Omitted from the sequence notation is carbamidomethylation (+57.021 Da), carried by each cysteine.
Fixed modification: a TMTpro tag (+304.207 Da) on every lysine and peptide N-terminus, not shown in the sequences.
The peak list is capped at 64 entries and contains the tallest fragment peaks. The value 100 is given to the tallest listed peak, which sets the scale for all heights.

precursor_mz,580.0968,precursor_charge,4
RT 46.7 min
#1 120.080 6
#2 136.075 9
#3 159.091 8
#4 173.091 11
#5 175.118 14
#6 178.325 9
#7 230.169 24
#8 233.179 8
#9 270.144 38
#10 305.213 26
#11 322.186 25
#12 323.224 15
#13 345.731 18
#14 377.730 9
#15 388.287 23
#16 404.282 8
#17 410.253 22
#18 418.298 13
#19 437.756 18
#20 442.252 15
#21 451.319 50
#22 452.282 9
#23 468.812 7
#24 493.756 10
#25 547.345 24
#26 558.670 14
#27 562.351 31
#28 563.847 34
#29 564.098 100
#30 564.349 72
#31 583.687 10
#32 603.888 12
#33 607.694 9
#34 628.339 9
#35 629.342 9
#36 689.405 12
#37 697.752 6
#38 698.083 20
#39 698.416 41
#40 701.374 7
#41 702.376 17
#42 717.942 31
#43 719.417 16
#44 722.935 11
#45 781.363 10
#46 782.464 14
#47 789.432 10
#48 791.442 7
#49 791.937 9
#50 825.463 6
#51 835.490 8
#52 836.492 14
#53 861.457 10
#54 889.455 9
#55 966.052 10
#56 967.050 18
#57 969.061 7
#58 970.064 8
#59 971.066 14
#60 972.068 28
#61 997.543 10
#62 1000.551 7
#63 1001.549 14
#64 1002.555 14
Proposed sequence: LKQDILDEM(ox)RK
ID confidence: very strong, 99%
Next best: none
Matched intensity: 37% | Order taken from the database: K2-D4, L6-D7, M9-R10
Marked peaks:
y1	451.319
y3(2+)	377.730
y4(2+)	442.252
b1	418.298
b4(2+)	547.345
b5(2+)	603.888
b7(2+)	717.942
b8(2+)	782.464
y3-CH4SO(2+)	345.731
y4-CH4SO(2+)	410.253
parent-CH4SO(4+)	564.098
intact tag	305.213
parent-CH4SO(4+) iso1	564.349

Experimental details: The sample originates from Homo sapiens. The sample: strain: SK-N-BE(2)C; material: cells; medium: DMEM with 10% fetal bovine serum; mixed conditions: Regorafenib vs DMSO vehicle, DHODH shRNA knockdown vs LacZ control; fraction: fraction 7. Proteins were digested with trypsin. The mass spectrometer used was Orbitrap Fusion Lumos, with HCD as the fragmentation method.